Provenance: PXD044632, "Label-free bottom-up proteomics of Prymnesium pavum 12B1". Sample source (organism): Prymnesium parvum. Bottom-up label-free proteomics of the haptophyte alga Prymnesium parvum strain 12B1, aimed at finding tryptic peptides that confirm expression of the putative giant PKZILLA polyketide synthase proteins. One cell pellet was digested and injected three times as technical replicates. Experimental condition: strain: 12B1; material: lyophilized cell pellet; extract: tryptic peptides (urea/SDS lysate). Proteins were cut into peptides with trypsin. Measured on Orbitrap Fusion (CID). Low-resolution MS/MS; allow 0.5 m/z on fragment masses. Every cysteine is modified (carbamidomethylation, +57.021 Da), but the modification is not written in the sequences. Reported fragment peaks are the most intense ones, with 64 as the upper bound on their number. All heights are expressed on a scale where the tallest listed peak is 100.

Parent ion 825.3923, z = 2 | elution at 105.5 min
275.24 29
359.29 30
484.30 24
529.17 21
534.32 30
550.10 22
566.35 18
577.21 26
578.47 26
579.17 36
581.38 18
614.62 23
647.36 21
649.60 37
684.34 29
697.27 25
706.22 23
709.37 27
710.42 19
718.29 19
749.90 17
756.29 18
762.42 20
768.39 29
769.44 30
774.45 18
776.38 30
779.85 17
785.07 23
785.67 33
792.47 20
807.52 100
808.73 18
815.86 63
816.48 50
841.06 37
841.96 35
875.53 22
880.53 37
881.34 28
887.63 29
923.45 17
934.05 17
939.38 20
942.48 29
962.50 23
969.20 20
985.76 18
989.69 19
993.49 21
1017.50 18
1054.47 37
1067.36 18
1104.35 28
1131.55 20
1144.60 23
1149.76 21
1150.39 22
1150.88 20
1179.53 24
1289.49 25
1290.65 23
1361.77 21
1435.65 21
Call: TIAECLADEIMNAAK
ID confidence: very likely, 90%
Modified residues: only the fixed ones | Formula: C68H116N18O25S2 | Mass error: -6.1 ppm | Share of listed intensity explained: 13% | Bond coverage: 6 of 14 | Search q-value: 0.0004 | Protein match: Small ribosomal subunit protein uS7 domain-containing protein (AB1Y20_010443, A0AB34IPS4) | Location: 159-173 | Taxon: Prymnesium parvum | Residues whose order the peaks leave open: T1-I2, A3-L6, A7-D8, M11-N12, A13-K15
Marked peaks: 534.32 [y5] | 647.36 [y6] | 718.29 [y13²⁺] | 776.38 [y7] | 816.48 [p-H2O²⁺] | 962.50 [y9] | 1361.77 [b12] | 1435.65 [y13]